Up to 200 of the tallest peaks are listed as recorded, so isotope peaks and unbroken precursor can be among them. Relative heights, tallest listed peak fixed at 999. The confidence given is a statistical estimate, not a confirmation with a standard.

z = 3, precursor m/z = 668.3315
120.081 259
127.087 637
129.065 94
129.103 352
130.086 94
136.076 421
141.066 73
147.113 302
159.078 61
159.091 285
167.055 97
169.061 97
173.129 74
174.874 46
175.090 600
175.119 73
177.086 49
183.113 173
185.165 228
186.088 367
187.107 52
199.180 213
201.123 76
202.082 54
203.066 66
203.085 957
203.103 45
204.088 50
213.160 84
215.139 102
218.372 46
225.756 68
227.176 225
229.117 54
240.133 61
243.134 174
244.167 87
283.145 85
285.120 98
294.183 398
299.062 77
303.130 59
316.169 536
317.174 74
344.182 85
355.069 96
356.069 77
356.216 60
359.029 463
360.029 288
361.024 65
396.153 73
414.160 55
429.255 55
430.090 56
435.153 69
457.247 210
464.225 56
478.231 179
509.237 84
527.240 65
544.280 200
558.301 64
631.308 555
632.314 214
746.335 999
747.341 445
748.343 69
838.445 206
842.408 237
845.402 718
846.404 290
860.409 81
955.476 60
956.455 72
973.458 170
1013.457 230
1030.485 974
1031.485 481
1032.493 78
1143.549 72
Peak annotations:
- 147.113: y1 +K
- 294.183: y2 +F
- 457.247: y3 +Y
- 544.280: y4 +S
- 631.308: y5 +S
- 746.335: y6 +D
- 845.402: y7 +V
- 973.458: y8 +Q
- 1030.485: y9 +G
- 1143.549: y10 +I
- 203.085: b2 +AM
- 316.169: b3 +L
- 429.255: b4 +L
- 558.301: b5 +E
- 860.409: b9
- 129.103: y1-H2O
- 130.086: y1-NH3
- 527.240: y4-NH3
- 956.455: y8-NH3
- 478.231: y8-H2O++
- 1013.457: y9-NH3
- 842.408: b9-H2O
- 955.476: b10-H2O
- 175.090: a2
- 141.066: internal TG-H2O
- 159.078: internal TG
- 173.129: internal SI-CO
- 183.113: internal SI-H2O
- 186.088: internal GQ
- 199.180: internal LL-CO
- 201.123: internal SI
- 202.082: internal GGS
- 203.066: internal DS
- 215.139: internal LE-CO
- 227.176: internal LL
- 243.134: internal LE
- 303.130: internal TGGS
- 344.182: internal LET
- 356.216: internal LLE
- 120.081: F immonium
- 136.076: Y immonium
- 204.088: b2 13C
- 317.174: b3 13C
- 632.314: y5 13C
- 747.341: y6 13C
- 748.343: y6 13C2
- 846.404: y7 13C
- 1031.485: y9 13C
- 1032.493: y9 13C2
Putative IDs:
1. AMLLETGGSIGQVDSSYFK	very strong, 99%
PTMs: none
Chemical formula: C88H139N21O30S
Calculated monoisotopic mass: 2001.9717 Da
Error: +0.5 ppm
Backbone bonds with an ion: 14 of 18
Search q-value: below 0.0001
Order taken from the database: A1-M2, T6-S9

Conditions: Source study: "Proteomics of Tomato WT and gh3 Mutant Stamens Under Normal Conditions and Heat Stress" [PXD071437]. The sample comes from Solanum lycopersicum. Experimental condition: strain: Micro-Tom; material: stamens from 10 mm floral buds. enzyme=trypsin. The measurements were made on Q Exactive.